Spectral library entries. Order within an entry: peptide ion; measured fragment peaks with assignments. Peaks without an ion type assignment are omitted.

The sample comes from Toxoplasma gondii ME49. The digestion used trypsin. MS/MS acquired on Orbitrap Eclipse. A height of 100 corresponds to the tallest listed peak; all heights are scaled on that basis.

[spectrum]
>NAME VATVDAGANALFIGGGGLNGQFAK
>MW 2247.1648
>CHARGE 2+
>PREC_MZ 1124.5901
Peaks
171.113(18.2) b2;
201.123(12.9) y2-NH3;
254.150(32.3) b3-H2O;
272.161(20.5) b3;
353.220(10.5) b4-H2O;
365.218(13.6) y3;
387.190(11.2) internal ATVD;
468.246(13.5) b5-H2O;
550.299(26.1) y5;
664.342(31.4) y6;
834.452(10.8) y8;
870.432(18.5) b10;
891.476(16.0) y9;
948.490(36.6) y10;
988.494(12.2) y11-NH3;
1005.513(100.0) y11;
1118.594(43.4) y12;
1119.597(45.5) y12 isotope;
1265.666(40.4) y13;
1266.669(58.6) y13 isotope;
1378.752(20.0) y14
Match confidence: 99%

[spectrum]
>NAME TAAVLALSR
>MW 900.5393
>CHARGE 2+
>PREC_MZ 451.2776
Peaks
86.096(78.5) imm(L/I);
143.118(16.0) internal AV-CO;
145.097(83.6) a2;
157.134(10.8) internal LA-CO;
158.093(7.6) y1-NH3;
171.113(8.2) internal AV;
173.092(86.1) b2;
173.129(36.2) internal LS-CO;
175.119(41.0) y1;
185.128(9.6) internal LA;
201.124(12.3) internal LS;
244.130(55.3) b3;
245.125(10.0) y2-NH3;
284.197(8.9) internal AVL;
375.235(11.6) y3;
442.271(12.6) prec-H2O 2+;
446.273(51.5) y4;
559.356(100.0) y5;
658.424(53.3) y6;
729.461(99.6) y7;
800.493(8.6) y8
Match confidence: 99%

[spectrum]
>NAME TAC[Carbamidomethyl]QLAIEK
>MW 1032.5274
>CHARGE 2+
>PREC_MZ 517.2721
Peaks
84.044(14.8) imm(E-H2O);
84.080(23.8) imm(K-NH3);
86.096(54.0) imm(L/I);
101.071(16.0) imm(Q);
129.102(38.3) y1-H2O;
130.086(29.6) y1-NH3;
133.043(35.8) imm(C(cam));
145.097(100.0) a2;
147.113(62.4) y1;
173.092(43.7) b2;
276.155(20.3) y2;
289.096(23.1) internal C[Carbamidomethyl]Q;
389.239(21.5) y3;
402.179(16.6) internal C[Carbamidomethyl]QL;
431.229(37.0) y7 2+;
460.277(35.1) y4;
473.217(24.1) internal AC[Carbamidomethyl]QL;
573.361(41.3) y5;
684.393(21.1) y6-NH3;
701.417(40.1) y6;
861.448(99.2) y7
Match confidence: 99%